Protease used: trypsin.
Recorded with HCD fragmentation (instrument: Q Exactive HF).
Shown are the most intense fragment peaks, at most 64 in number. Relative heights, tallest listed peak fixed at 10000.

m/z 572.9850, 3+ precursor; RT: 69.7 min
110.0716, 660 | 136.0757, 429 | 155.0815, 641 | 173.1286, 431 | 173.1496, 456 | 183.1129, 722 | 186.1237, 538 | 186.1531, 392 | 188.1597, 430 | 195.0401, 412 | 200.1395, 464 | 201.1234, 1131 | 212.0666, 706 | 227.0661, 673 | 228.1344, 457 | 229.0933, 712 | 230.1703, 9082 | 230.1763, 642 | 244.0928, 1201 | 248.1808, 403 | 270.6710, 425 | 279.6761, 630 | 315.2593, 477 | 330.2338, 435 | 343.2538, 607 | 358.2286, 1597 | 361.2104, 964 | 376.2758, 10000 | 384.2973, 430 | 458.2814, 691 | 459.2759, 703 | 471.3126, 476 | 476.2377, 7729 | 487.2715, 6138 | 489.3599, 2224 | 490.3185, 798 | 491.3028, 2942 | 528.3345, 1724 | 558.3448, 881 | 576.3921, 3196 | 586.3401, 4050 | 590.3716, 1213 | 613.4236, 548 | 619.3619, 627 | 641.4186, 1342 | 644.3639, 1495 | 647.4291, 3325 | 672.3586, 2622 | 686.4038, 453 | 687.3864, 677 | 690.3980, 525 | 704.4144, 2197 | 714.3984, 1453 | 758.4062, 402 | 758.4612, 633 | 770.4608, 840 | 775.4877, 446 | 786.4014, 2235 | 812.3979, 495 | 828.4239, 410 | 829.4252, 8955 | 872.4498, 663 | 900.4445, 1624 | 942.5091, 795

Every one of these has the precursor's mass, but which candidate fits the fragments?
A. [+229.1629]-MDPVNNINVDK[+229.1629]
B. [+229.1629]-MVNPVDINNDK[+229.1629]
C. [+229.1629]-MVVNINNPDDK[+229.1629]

Answer: A
Series b and y, matched ions: 9 for A, 3 for B and 3 for C.

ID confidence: 0.99
Peak identities: 230.1703: whole tag | 361.2104: b1 | 376.2758: y1 | 476.2377: b2 | 491.3028: y2 | 590.3716: y3 | 644.3639: a4 | 672.3586: b4 | 686.4038: y4-18 | 687.3864: y4-17 | 704.4144: y4 | 758.4062: a5 | 786.4014: b5 | 872.4498: a6 | 900.4445: b6